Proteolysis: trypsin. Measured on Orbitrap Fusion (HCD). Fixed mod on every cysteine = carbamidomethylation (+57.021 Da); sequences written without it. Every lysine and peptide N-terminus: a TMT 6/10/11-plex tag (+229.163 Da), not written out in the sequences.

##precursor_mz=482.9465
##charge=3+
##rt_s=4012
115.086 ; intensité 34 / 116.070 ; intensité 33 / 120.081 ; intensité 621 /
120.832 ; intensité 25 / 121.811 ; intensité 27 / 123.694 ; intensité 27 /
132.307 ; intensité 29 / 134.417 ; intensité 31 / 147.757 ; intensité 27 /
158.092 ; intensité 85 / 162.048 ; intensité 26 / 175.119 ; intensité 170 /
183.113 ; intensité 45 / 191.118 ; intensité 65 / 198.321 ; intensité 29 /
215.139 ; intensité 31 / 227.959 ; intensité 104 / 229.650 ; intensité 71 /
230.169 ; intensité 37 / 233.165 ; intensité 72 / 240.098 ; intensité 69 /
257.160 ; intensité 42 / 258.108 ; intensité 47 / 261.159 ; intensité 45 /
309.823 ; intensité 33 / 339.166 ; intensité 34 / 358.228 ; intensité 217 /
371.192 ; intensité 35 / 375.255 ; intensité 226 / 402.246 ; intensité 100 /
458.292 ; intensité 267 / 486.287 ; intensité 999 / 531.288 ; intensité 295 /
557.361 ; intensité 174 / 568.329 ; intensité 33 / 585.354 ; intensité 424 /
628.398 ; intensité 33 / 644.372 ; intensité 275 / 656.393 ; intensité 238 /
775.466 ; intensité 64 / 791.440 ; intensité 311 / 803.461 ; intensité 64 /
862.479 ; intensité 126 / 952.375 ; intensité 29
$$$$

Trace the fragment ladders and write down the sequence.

The neutral mass of the precursor (m/z 482.9465, 3+) is 1445.818 Da.

y ions: C-terminus first, starting mass water plus a proton (19.018):
y1 175.119: +156.101 = R
y3 402.246: +227.127 = maybe A + R, or L/I + N, or Q + V; order not shown
y4 531.288: +129.042 = E
y5 644.372: +113.084 = L/I
y6 791.440: +147.068 = F
y7 862.479: +71.039 = A
Delta mass, final y ion to intact peptide (MH+): 584.35 = a gap, not read here

b ions, from the N-terminus, starting at a proton (1.007):
b ion 358.228: +357.221 = maybe Q, or A + G, after taking off the terminal +229.16; order not shown
b ion 486.287: +128.059 = Q
b ion 585.354: +99.067 = V
b ion 656.393: +71.039 = A
b ion 803.461: +147.068 = F

What the steps support is [gap 357.221]QVAFLE[gap 227.127]R; they leave the rest open. Any L could be I.

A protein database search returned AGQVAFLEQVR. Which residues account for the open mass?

[TMT6plex]-AG accounts for the 357.221 gap (calc. 357.222).
QV accounts for the 227.127 gap (calc. 227.127).
Total: 1445.819 Da calculated, 1445.818 Da from the precursor.

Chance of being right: 0.99
Interpreted peaks: 120.081 [Imm-F], 158.092 [y1-17], 175.119 [y1], 230.169 [tag ion], 233.165 [int FL-28], 240.098 [int EQ-18], 257.160 [y2-17], 258.108 [int EQ], 261.159 [int FL], 358.228 [b2], 371.192 [int LEQ], 402.246 [y3], 458.292 [a3], 486.287 [b3], 531.288 [y4], 557.361 [a4], 568.329 [b4-17], 585.354 [b4], 628.398 [a5], 644.372 [y5], 656.393 [b5], 775.466 [a6], 791.440 [y6], 803.461 [b6], 862.479 [y7]